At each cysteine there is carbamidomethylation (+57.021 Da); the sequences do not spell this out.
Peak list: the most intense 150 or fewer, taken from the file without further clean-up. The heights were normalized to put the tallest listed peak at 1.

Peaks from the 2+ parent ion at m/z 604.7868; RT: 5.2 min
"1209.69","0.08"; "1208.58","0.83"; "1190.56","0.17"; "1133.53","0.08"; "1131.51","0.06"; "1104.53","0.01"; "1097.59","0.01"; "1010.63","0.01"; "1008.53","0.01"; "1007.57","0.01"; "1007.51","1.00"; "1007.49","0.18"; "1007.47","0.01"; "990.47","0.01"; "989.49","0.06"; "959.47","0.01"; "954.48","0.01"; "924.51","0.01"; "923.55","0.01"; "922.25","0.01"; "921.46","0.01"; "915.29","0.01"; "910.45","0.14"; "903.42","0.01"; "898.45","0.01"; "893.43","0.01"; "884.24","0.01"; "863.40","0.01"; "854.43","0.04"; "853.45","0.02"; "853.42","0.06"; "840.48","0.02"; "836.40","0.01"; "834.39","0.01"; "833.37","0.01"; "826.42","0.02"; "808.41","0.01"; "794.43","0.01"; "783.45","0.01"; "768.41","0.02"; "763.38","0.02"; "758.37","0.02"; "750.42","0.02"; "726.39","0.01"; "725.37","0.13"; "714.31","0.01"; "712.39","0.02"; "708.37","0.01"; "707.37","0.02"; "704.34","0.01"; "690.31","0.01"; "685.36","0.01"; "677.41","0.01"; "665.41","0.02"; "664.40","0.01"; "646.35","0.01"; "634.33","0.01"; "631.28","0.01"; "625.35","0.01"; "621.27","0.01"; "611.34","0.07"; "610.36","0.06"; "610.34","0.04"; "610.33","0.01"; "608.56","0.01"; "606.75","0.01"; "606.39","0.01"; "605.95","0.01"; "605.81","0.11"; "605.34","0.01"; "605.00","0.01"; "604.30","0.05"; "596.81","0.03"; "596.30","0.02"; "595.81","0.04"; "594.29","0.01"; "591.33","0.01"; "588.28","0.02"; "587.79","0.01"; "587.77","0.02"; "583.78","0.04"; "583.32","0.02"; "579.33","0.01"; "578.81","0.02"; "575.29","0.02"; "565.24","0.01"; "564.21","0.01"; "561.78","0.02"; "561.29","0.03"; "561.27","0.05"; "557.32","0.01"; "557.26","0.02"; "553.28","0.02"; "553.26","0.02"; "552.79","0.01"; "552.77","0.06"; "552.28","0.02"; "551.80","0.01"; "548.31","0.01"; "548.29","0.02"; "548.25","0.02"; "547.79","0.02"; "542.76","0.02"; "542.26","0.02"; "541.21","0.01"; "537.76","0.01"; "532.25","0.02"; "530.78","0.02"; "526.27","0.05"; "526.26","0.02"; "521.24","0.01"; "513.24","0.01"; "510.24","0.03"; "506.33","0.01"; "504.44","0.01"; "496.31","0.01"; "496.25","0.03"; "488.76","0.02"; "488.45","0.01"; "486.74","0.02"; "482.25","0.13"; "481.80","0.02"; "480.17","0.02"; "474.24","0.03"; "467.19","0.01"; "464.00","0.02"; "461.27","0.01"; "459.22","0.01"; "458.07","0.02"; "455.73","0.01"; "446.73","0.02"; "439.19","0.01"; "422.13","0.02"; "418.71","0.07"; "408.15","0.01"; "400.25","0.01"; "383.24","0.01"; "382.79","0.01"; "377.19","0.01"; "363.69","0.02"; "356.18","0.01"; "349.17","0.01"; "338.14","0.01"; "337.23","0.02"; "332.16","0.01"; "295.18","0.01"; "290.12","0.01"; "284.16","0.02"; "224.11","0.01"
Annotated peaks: 482.25 = y4+, 610.33 = y5+, 725.37 = y6+, 853.42 = y7+, 910.45 = y8+, 455.73 = y8++, 1007.49 = y9+, 561.27 = y10++, 836.40 = y7-NH3+, 893.43 = y8-NH3+, 446.73 = y8-H2O++, 989.49 = y9-H2O+, 990.47 = y9-NH3+, 1104.53 = y10-NH3+, 552.77 = y10-NH3++, 338.14 = b4-H2O+, 467.19 = b5-NH3+, 854.43 = y7+ isotope
Candidate sequences:
1. SNPGQDKGYSR, probability 0.90
Molecular formula: C49H77N17O19; Matched intensity: 19%; Bond coverage: 7 of 10; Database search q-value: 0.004; Neutral mass: 1207.559 Da

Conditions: Origin (species): Arabidopsis thaliana. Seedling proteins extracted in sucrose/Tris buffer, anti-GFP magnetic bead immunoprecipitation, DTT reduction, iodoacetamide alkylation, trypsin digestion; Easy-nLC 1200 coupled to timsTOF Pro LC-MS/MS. Recorded for this sample: material: seedlings; time: 10 days; extract: anti-GFP immunoprecipitation. Proteins were subjected to digestion with trypsin. The peptide ions were fragmented by CID; the mass spectrometer was timsTOF Pro.